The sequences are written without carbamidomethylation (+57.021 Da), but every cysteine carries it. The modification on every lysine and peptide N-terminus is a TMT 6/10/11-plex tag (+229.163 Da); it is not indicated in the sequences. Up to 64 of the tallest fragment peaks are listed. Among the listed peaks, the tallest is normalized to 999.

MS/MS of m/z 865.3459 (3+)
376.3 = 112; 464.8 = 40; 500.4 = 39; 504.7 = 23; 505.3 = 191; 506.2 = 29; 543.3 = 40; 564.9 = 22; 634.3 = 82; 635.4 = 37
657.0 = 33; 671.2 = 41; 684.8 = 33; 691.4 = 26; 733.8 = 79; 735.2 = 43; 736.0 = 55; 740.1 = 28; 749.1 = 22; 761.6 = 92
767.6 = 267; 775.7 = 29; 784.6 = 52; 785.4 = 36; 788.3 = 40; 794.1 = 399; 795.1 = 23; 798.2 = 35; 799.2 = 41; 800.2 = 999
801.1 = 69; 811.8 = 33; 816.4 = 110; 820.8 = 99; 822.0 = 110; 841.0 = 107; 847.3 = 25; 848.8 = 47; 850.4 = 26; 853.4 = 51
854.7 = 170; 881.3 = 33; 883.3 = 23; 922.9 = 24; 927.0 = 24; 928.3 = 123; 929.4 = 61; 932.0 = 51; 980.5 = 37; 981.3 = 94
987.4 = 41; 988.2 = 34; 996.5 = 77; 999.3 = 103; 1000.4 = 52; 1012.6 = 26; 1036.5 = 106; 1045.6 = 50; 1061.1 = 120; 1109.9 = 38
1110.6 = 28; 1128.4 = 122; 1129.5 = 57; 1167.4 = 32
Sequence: ALEQQEAES(ph)DS(ph)S(ph)DTEEK (0.95)
Error: -0.2 ppm | Share of listed intensity explained: 30% | Cleavages seen: 10 of 16 | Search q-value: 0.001 | From protein: Protein MAK16 homolog (MAK16, Q9BXY0) | Residues: 189-205 | Organism: Homo sapiens | Measured neutral mass: 2593.016 Da
Fragment matches: 376.3 [y(1)], 505.3 [y(2)], 506.2 [y(2) iso1], 543.3 [b(3)], 634.3 [y(3)], 635.4 [y(3) iso1], 671.2 [b(4)], 684.8 [y(9)-H3PO4^2], 733.8 [y(9)^2], 735.2 [y(4)], 798.2 [y(10)^2], 850.4 [y(5)], 881.3 [b(13)-H3PO4^2], 928.3 [b(6)], 929.4 [b(6) iso1], 981.3 [b(7)-H2O or b(14)^2], 999.3 [b(7) or y(6)-H2O], 1036.5 [b(15)-H2O^2], 1061.1 [b(16)-H3PO4^2], 1128.4 [b(8)], 1129.5 [b(8) iso1]

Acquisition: The sample originates from Homo sapiens. Recorded for this sample: strain: HEK293T; material: cells; extract: phosphopeptide enrichment (Fe-NTA); fraction: 1. Digestion enzyme: trypsin. Data were collected with CID fragmentation on Orbitrap Fusion Lumos. Low-resolution MS/MS; allow 0.5 m/z on fragment masses.